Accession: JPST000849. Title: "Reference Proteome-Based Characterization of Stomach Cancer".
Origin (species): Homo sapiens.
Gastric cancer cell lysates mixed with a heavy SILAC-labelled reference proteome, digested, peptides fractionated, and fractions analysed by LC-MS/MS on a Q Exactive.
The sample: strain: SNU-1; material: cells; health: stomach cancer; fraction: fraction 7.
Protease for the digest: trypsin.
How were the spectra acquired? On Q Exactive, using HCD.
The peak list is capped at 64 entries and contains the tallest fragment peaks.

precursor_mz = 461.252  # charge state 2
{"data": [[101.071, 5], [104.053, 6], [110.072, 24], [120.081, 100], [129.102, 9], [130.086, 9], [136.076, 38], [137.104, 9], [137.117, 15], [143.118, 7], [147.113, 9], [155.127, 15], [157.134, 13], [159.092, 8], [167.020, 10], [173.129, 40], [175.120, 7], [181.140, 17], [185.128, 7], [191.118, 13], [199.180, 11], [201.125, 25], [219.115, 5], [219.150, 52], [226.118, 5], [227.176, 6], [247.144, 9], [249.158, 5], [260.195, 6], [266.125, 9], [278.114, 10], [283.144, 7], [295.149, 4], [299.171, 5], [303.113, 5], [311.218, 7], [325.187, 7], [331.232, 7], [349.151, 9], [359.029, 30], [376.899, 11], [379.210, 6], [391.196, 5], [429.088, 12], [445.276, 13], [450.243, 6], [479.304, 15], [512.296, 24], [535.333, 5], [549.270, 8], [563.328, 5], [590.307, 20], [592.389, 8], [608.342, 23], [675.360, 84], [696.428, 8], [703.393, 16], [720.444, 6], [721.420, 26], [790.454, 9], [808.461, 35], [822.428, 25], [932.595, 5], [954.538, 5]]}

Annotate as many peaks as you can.
y1 +R(+6) (181.14), y4 +SLM (512.30), y5 +Y (675.36), y6 +F (822.43), b2 +VF (247.14), a2 (219.15), M immonium (104.05), F immonium (120.08), Y immonium (136.08)

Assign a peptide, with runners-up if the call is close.
VFYSLMR(+6)
Estimated confidence: very likely

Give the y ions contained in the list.
y1, y4, y5 and y6.

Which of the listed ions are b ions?
b2.

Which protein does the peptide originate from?
Epoxide hydrolase 1 (EPHX1, P07099), residues 289 to 295.